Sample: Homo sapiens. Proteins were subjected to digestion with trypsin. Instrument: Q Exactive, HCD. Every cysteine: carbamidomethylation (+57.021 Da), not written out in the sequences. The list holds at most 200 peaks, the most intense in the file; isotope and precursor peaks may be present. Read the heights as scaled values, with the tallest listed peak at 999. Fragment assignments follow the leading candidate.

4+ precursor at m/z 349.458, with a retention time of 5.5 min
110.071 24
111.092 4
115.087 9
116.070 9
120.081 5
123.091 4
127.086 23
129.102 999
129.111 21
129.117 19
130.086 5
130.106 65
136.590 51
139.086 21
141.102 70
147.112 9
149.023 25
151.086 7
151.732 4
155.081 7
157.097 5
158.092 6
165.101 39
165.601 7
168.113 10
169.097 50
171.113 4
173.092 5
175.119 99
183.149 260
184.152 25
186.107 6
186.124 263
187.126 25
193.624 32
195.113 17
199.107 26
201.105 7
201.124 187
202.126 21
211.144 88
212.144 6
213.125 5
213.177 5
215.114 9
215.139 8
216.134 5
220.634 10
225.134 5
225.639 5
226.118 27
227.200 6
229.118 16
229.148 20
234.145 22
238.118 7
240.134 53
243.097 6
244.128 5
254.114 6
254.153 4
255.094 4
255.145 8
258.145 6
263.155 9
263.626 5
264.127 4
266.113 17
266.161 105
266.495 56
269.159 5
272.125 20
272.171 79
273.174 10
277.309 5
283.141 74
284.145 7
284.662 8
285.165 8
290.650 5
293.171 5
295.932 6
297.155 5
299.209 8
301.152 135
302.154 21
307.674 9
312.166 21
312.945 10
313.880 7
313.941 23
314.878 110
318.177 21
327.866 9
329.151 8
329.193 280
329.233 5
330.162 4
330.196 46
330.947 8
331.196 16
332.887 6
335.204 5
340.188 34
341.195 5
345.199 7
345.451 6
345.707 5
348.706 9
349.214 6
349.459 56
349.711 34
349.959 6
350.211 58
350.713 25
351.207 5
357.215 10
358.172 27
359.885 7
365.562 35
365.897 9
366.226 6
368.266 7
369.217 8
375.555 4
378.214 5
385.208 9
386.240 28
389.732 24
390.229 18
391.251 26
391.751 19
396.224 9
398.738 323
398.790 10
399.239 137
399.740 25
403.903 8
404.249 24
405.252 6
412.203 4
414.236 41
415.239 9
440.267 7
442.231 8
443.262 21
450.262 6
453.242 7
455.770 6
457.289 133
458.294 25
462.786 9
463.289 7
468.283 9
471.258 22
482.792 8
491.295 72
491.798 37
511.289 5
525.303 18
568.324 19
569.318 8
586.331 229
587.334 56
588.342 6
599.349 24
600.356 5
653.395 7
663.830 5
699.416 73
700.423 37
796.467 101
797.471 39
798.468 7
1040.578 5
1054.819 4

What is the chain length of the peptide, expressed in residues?
Residues: 13.

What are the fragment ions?
y1 = 175.119, y2 = 272.171, y2²⁺ = 136.590, y3 = 329.193, y3²⁺ = 165.101, y4 = 457.289, y4²⁺ = 229.148, y5 = 586.331, y6 = 699.416, y7 = 796.467, y7²⁺ = 398.738, y7³⁺ = 266.161, y8²⁺ = 462.786, y9²⁺ = 491.295, y9³⁺ = 327.866, y10³⁺ = 365.562, y11³⁺ = 403.903, y12⁴⁺ = 335.204, b2 = 186.124, b3 = 301.152, b4 = 414.236, b5 = 471.258, b6 = 599.349, y1-NH3 = 158.092, y2-NH3 = 255.145, y3-NH3 = 312.166, y4-NH3 = 440.267, y4-NH3²⁺ = 220.634, y5-H2O = 568.324, y5-H2O²⁺ = 284.662, y7-H2O²⁺ = 389.732, b2-H2O = 168.113, b2-NH3 = 169.097, b3-H2O = 283.141, b4-H2O = 396.224, b4-NH3²⁺ = 199.107, b5-H2O = 453.242, b10-NH3²⁺ = 525.303, a4 = 386.240, a5 = 443.262, parent-NH3⁴⁺ = 345.199, parent⁴⁺ = 349.459, int. GP-CO = 127.086, int. GP = 155.081, int. IG = 171.113, int. PI-CO = 183.149, int. DI-CO = 201.124, int. PI = 211.144, int. KD-CO = 216.134, int. DI = 229.118, int. EK-H2O = 240.134, int. KD = 244.128, int. EK = 258.145, int. IGK = 299.209, int. PIE = 340.188, int. KDI = 357.215, int. KPIE = 468.283, y3²⁺ iso1 = 165.601, int. PI-CO iso1 = 184.152, b2 iso1 = 187.126, int. DI-CO iso1 = 202.126, y7³⁺ iso1 = 266.495, y2 iso1 = 273.174, b3-H2O iso1 = 284.145, b3 iso1 = 302.154, y3 iso1 = 330.196, y3 iso2 = 331.196, int. PIE iso1 = 341.195, parent-NH3⁴⁺ iso1 = 345.451, parent⁴⁺ iso1 = 349.711, parent⁴⁺ iso2 = 349.959, y10³⁺ iso1 = 365.897, y7²⁺ iso1 = 399.239, y7²⁺ iso2 = 399.740, b4 iso1 = 415.239, y4 iso1 = 458.294, y8²⁺ iso1 = 463.289, y9²⁺ iso1 = 491.798, y5 iso1 = 587.334, y5 iso2 = 588.342, b6 iso1 = 600.356, y6 iso1 = 700.423, y7 iso1 = 797.471, y7 iso2 = 798.468

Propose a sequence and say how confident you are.
GKDIGKPIEKGPR 0.99